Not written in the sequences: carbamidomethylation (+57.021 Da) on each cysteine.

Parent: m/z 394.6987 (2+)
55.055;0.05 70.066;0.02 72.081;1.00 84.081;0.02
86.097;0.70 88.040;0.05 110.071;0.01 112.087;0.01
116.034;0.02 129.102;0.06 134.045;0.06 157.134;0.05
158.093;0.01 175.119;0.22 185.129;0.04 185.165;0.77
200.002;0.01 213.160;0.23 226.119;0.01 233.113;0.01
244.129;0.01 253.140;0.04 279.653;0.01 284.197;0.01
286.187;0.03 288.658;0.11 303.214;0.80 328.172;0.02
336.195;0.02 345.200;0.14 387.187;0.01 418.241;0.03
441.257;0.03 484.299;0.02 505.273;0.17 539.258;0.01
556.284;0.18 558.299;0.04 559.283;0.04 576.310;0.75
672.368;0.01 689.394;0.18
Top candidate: RGNLDVD
ID confidence: 35%
Competing matches: anything else (confidence 65%)
Observed mass: 787.383 Da
Assigned peaks: 134.045 -> y1+, 233.113 -> y2+, 328.172 -> b3+, 441.257 -> b4+, 556.284 -> b5+, 116.034 -> y1-H2O+, 539.258 -> b5-NH3+, 72.081 -> immonium V, 86.097 -> immonium L/I, 88.040 -> immonium D, 112.087 -> immonium R-NH3

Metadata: The sample material stems from Rattus norvegicus. Sample details: method: nanoLC-MS/MS, data-dependent acquisition, label-free. Digestion was done with trypsin.